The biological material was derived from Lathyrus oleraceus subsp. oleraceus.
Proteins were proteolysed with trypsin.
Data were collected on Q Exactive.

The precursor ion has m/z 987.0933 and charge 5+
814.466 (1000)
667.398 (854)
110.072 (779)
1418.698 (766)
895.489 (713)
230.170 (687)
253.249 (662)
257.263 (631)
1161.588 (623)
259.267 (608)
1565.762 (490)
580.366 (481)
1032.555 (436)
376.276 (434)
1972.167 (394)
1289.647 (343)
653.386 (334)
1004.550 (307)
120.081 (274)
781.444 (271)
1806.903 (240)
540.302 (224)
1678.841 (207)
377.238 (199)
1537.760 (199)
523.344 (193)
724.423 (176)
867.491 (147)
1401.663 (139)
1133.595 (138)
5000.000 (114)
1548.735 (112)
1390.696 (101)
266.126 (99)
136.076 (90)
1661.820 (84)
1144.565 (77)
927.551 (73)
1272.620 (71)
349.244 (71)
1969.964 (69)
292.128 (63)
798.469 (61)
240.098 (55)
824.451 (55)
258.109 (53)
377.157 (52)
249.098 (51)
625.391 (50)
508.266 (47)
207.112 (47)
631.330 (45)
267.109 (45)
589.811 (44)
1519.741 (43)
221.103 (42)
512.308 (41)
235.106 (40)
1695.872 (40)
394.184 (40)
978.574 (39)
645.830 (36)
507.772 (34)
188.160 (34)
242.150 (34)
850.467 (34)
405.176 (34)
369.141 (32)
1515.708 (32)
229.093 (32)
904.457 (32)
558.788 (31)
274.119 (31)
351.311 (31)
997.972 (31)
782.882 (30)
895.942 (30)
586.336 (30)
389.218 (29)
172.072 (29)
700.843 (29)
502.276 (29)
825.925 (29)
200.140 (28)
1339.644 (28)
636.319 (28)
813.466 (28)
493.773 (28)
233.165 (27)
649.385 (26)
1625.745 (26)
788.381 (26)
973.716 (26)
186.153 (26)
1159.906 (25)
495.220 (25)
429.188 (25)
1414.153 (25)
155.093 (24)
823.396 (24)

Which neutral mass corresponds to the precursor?
Neutral mass: 4930.430 Da; formula: (m/z − 1.00728) × 5.

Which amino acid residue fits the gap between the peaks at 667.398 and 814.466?
Here the gap is 147.068, a match for phenylalanine (F) with its residue mass of 147.068.

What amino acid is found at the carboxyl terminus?
Lysine, i.e. K.

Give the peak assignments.
376.276 (y1), 523.344 (y2), 580.366 (y3), 667.398 (y4), 814.466 (y5), 927.551 (y6), 377.238 (b1), 540.302 (b2), 653.386 (b3), 724.423 (b4), 781.444 (b5), 895.489 (b6), 1032.555 (b7), 1161.588 (b8), 1289.647 (b9), 1418.698 (b10), 1565.762 (b11), 1678.841 (b12), 1806.903 (b13), 1969.964 (b14), 788.381 (b17³⁺), 649.385 (y4-H2O), 507.772 (b7-H2O²⁺), 508.266 (b7-NH3²⁺), 1144.565 (b8-NH3), 1272.620 (b9-NH3), 636.319 (b9-H2O²⁺), 1401.663 (b10-NH3), 700.843 (b10-H2O²⁺), 1548.735 (b11-NH3), 1661.820 (b12-NH3), 349.244 (a1), 512.308 (a2), 625.391 (a3), 867.491 (a6), 1004.550 (a7), 1133.595 (a8), 1390.696 (a10), 1537.760 (a11), 172.072 (internal-GN), 207.112 (internal-FS-CO), 229.093 (internal-NN), 235.106 (internal-FS), 240.098 (internal-EQ-H2O), 242.150 (internal-LQ), 249.098 (internal-HE-H2O), 258.109 (internal-EQ), 266.126 (internal-QH), 267.109 (internal-HE), 292.128 (internal-QY), 389.218 (internal-FLQ), 394.184 (internal-QHQ), 405.176 (internal-QEF), 429.188 (internal-YQH), 110.072 (imm(H)), 120.081 (imm(F)), 136.076 (imm(Y)), 230.170 (cleaved tag)

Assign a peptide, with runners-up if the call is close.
{"(+229.16)-FYLAGNHEQEFLQYQHQQGGK(+229.16)QEQENEGNNIFSGFK(+229.16)": "confident, 99%"}

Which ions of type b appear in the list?
b1, b2, b3, b4, b5, b6, b7, b8, b9, b10, b11, b12, b13, b14 and b17.

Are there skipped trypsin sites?
The chain stayed uncut after K21, which makes 1.

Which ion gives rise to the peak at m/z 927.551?
m/z: 927.551 | Ion: y6 | Description: the last 6 residues (IFSGFK), charge 1+